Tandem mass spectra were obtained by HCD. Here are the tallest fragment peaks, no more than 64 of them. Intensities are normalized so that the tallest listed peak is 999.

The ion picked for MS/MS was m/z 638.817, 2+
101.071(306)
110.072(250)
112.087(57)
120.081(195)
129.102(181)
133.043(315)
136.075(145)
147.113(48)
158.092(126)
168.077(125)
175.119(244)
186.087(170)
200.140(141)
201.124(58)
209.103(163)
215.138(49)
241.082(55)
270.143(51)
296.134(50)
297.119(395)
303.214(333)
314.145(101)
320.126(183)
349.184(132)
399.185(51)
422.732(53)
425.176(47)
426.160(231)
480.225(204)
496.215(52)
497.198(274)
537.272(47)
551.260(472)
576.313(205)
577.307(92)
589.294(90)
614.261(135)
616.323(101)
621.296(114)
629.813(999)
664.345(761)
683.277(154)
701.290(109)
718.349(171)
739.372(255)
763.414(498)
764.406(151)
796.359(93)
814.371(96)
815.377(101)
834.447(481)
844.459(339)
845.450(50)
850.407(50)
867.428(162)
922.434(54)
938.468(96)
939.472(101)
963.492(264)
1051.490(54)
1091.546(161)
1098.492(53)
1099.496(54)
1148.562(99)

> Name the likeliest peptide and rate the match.
QGQEAVLAMSSR, 99%

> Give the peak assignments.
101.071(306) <a1>
110.072(250) <none>
112.087(57) <immonium R-NH3>
120.081(195) <none>
129.102(181) <none>
133.043(315) <none>
136.075(145) <none>
147.113(48) <none>
158.092(126) <a2>
168.077(125) <b2-H2O>
175.119(244) <y1>
186.087(170) <b2>
200.140(141) <none>
201.124(58) <none>
209.103(163) <none>
215.138(49) <none>
241.082(55) <none>
270.143(51) <none>
296.134(50) <b3-H2O>
297.119(395) <b3-NH3>
303.214(333) <none>
314.145(101) <b3>
320.126(183) <none>
349.184(132) <y3>
399.185(51) <none>
422.732(53) <none>
425.176(47) <b4-H2O>
426.160(231) <b4-NH3>
480.225(204) <y4>
496.215(52) <b5-H2O>
497.198(274) <b5-NH3>
537.272(47) <y10-H2O^2+>
551.260(472) <y5>
576.313(205) <none>
577.307(92) <none>
589.294(90) <none>
614.261(135) <none>
616.323(101) <none>
621.296(114) <none>
629.813(999) <prec-H2O^2+>
664.345(761) <y6>
683.277(154) <none>
701.290(109) <none>
718.349(171) <none>
739.372(255) <none>
763.414(498) <y7>
764.406(151) <none>
796.359(93) <none>
814.371(96) <none>
815.377(101) <none>
834.447(481) <y8>
844.459(339) <none>
845.450(50) <none>
850.407(50) <none>
867.428(162) <none>
922.434(54) <none>
938.468(96) <none>
939.472(101) <none>
963.492(264) <y9>
1051.490(54) <none>
1091.546(161) <y10>
1098.492(53) <none>
1099.496(54) <none>
1148.562(99) <y11>

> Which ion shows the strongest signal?
What appears at m/z 629.813 is prec-H2O^2+, namely the whole peptide after loss of water.